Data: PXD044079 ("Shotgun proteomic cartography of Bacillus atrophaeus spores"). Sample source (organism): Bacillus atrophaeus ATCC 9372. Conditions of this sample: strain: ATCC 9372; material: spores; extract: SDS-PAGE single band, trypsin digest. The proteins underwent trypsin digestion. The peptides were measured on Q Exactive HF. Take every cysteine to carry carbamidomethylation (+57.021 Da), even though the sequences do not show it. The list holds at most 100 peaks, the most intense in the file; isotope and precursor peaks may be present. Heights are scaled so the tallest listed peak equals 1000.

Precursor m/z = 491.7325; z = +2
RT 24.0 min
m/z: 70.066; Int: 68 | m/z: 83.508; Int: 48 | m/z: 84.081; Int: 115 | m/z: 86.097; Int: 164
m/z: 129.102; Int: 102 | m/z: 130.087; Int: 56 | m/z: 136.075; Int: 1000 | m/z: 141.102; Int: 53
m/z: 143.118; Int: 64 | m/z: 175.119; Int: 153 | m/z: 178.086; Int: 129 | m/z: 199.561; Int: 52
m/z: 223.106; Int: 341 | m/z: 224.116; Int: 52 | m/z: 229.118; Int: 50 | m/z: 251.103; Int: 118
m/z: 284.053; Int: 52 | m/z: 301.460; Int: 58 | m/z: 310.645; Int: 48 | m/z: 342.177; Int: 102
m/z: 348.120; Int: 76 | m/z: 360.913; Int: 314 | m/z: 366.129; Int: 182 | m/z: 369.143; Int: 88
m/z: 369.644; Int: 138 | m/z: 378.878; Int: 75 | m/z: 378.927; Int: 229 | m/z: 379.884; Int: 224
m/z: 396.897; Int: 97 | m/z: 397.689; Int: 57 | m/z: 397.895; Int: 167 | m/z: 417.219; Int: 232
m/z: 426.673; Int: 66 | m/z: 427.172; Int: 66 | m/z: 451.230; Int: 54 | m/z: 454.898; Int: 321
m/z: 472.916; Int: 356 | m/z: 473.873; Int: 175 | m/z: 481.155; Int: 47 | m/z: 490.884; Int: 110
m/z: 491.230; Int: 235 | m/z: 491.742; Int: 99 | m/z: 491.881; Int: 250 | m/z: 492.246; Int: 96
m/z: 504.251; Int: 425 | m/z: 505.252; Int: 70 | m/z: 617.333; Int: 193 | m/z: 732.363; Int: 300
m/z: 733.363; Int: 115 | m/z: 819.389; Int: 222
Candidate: YSDLSGGQR
Confidence: 0.99
PTMs: none
Precursor mass error: -1.1 ppm
Explained intensity: 46%
Backbone bonds with an ion: 6 of 8
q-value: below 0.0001
Protein match: Nod factor export ATP-binding protein I (BATR1942_00940, A0ABM5LTR4)
Protein positions: 138-146
Fragment matches: 86.097 [Imm-L/I], 136.075 [Imm-Y], 175.119 [y(1)], 223.106 [a(2)], 229.118 [int. DL], 251.103 [b(2)], 348.120 [b(3)-H2O], 366.129 [b(3)], 417.219 [y(4)], 504.251 [y(5)], 505.252 [y(5) iso1], 617.333 [y(6)], 732.363 [y(7)], 733.363 [y(7) iso1], 819.389 [y(8)]